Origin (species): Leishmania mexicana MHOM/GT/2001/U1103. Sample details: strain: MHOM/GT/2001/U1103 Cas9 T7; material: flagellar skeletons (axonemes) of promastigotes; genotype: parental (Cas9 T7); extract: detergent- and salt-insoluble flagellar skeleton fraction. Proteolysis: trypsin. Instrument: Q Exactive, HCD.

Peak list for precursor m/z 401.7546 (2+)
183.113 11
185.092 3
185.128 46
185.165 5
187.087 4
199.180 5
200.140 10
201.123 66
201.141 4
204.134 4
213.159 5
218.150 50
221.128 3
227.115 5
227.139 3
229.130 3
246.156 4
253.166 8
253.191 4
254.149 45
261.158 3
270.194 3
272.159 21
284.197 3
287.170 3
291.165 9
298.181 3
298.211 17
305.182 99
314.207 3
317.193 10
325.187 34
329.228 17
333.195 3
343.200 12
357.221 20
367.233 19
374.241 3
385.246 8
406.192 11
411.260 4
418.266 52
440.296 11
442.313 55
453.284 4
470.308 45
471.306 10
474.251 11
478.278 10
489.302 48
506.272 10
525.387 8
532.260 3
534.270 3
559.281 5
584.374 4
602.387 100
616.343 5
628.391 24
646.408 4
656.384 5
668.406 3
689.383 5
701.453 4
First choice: TVLALSAK, 99%
Mods: none
Elemental formula: C36H67N9O11
Mass error: -1.7 ppm
Intensity explained: 62%
Bond coverage: 6 of 7
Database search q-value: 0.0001
Protein: Uncharacterized protein (LMXM_34_3720, E9B6Q0)
Residues: 170-177
Taxon: Leishmania mexicana
Observed mass: 801.495 Da
Annotated peaks:
| m/z | ion |
|---|---|
| 218.150 | y2 |
| 305.182 | y3 |
| 418.266 | y4 |
| 489.302 | y5 |
| 602.387 | y6 |
| 701.453 | y7 |
| 201.123 | b2 |
| 314.207 | b3 |
| 385.246 | b4 |
| 200.140 | y2-18 |
| 287.170 | y3-18 |
| 584.374 | y6-18 |
| 183.113 | b2-18 |
| 367.233 | b4-18 |
| 185.128 | internal LA |
| 185.165 | internal VL-28 |
| 213.159 | internal VL |
| 254.149 | internal ALS-18 |
| 272.159 | internal ALS |
| 284.197 | internal VLA |
| 298.211 | internal LAL |
| 343.200 | internal ALSA |
| 201.141 | y2-18+i |